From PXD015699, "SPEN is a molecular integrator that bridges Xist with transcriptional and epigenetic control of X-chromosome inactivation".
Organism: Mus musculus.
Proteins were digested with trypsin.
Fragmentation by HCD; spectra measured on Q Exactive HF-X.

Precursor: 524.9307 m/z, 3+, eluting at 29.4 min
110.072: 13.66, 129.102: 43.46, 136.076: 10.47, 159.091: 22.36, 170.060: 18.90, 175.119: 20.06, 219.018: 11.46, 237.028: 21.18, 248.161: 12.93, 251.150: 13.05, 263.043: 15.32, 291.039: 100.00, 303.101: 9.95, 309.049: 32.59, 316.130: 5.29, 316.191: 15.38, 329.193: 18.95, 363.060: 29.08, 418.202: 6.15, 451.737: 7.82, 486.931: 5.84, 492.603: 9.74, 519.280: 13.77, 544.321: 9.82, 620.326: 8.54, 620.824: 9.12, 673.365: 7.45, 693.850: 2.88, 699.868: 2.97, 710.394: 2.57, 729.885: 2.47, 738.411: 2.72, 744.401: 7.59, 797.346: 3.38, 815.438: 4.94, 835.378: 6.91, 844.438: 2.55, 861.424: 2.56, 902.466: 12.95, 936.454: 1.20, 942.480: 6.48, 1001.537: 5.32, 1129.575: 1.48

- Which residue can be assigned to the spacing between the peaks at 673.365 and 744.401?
  gap=71.036; residue=alanine (A); residue mass=71.037

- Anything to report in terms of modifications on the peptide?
  None to report.

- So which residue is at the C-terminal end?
  The residue is arginine (R).

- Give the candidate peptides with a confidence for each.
  WEQQVSAAESKPGR
Match confidence: very high

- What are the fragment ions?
  m/z 159.09: Imm-W
m/z 175.12: y1
m/z 316.13: b2
m/z 329.19: y3
m/z 451.74: y9^2+
m/z 544.32: y5
m/z 620.33: y12-H2O^2+
m/z 620.82: y12-NH3^2+
m/z 673.37: y6
m/z 693.85: y13^2+
m/z 744.40: y7
m/z 815.44: y8
m/z 902.47: y9
m/z 1001.54: y10

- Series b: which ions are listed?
  b2.